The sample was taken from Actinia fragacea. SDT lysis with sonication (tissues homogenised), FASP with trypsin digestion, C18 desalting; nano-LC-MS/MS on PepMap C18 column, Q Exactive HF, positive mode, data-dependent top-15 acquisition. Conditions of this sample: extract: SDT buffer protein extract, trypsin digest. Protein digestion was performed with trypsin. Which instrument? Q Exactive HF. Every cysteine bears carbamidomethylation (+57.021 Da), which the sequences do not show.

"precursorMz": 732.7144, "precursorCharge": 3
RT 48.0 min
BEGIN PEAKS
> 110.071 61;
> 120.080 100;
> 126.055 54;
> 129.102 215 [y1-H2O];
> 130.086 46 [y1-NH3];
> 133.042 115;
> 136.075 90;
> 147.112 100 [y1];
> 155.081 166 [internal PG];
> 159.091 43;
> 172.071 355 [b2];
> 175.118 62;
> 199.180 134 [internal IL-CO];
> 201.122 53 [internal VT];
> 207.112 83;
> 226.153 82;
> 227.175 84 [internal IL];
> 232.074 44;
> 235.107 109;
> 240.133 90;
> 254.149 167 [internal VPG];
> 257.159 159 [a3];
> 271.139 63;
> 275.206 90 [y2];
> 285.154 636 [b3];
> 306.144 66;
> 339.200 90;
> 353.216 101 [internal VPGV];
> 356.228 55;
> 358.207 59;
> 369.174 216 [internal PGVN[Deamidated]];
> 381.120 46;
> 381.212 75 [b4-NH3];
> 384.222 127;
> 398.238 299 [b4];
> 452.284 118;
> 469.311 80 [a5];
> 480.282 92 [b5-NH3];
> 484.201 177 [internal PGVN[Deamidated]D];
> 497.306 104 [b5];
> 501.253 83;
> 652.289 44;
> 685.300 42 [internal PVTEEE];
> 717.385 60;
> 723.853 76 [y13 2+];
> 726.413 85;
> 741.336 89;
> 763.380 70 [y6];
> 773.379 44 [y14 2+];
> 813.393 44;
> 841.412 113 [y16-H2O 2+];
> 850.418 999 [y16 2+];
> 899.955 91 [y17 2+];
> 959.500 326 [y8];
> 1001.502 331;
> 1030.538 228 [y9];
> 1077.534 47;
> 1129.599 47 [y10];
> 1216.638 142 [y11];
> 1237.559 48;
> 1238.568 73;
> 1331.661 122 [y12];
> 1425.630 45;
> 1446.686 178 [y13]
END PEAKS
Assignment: GNILVPGVN[Deamidated]DSVAPVTEEEKK
Probability correct: 99%
Modifications: deamidation on N9
Chemical formula: C95H158N24O35
Calculated monoisotopic mass: 2195.1321 Da
Precursor error: -4.9 ppm
Intensity explained: 70%
Cleavages seen: 14 of 20
Protein: Cytosolic non-specific dipeptidase-like isoform X1 (LOC116307316, A0A6P8J1E9)
Position in protein: 257-277
Measured neutral mass: 2195.121 Da